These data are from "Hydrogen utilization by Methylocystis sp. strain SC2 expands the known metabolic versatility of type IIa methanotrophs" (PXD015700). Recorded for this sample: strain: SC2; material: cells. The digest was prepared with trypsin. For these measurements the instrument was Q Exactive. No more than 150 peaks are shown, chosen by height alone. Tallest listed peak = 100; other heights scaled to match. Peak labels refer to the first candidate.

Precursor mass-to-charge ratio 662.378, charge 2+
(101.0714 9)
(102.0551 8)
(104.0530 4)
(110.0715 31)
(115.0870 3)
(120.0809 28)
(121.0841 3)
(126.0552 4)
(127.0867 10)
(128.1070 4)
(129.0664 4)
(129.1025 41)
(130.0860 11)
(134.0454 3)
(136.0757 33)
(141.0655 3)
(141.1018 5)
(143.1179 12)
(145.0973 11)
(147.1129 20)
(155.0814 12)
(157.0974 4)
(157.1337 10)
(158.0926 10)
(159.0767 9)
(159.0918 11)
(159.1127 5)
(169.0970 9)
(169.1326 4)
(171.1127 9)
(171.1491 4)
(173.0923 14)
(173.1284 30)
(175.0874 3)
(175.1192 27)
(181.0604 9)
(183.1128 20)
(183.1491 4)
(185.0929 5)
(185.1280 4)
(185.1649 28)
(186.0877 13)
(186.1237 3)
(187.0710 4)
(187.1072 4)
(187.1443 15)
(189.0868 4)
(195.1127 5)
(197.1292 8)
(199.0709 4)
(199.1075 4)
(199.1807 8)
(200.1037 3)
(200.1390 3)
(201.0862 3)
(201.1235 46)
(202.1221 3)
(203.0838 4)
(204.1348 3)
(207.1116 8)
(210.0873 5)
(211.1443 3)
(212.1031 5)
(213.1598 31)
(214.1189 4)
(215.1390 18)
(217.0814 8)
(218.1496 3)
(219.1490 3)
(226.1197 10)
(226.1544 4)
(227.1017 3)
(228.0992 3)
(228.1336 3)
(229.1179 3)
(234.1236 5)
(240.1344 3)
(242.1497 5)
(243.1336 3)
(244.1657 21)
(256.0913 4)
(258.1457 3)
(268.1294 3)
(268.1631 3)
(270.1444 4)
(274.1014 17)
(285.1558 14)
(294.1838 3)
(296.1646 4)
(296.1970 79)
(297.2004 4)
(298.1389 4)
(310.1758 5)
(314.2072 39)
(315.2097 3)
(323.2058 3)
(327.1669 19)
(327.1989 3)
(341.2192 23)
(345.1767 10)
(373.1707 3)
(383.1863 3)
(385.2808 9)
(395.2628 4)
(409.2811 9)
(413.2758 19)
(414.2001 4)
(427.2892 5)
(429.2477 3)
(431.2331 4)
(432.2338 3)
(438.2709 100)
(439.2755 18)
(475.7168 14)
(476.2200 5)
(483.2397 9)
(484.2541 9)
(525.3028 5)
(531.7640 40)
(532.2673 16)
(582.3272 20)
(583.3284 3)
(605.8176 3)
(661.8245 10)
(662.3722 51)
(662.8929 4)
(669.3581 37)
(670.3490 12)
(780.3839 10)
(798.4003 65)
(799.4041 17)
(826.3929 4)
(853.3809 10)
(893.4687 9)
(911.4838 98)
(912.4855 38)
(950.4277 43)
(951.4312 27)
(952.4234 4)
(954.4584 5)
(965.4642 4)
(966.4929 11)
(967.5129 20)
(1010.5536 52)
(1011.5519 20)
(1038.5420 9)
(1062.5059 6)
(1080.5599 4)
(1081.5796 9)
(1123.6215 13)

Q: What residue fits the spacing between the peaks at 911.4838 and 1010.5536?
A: The step is 99.0698; valine (V) has residue mass 99.0684 and matches it.

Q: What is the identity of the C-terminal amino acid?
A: Lysine [K].

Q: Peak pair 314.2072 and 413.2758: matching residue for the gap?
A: The gap comes to 99.0686. The residue that fits is valine (V), residue mass 99.0684.

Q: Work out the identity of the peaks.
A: y1 +K = 147.11; y2 +P = 244.17; y3 +P = 341.22; y4 +P = 438.27; y5 +S = 525.30; y6 +G = 582.33; y7 +S = 669.36; y8 +E = 798.40; y9 +L = 911.48; y10 +V = 1010.55; b2 +VT = 201.12; b3 +I = 314.21; b4 +V = 413.28; y1-H2O = 129.10; y1-NH3 = 130.09; y2-H2O = 226.15; y3-H2O = 323.21; y8-H2O = 780.38; y9-H2O = 893.47; b2-H2O = 183.11; b3-H2O = 296.20; b4-H2O = 395.26; a2 = 173.13; a4 = 385.28; int(SP-CO) = 157.10; int(SP) = 185.09; int(IV-CO) = 185.16; int(TI-CO) = 187.14; int(ES-CO) = 189.09; int(PP) = 195.11; int(TI-H2O) = 197.13; int(ES-H2O) = 199.07; int(IV) = 213.16; int(TI) = 215.14; int(ES) = 217.08; int(LE) = 243.13; int(ESG-H2O) = 256.09; int(ESG) = 274.10; int(TIVL) = 427.29; immonium E = 102.06; b3-H2O 13C = 297.20; b3 13C = 315.21; y4 13C = 439.28; y6 13C = 583.33; y8 13C = 799.40; y9 13C = 912.49; y10 13C = 1011.55

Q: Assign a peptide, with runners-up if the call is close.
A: VTIVLESGSPPPK
Confidence in the match: 99%
Close rivals: none in contention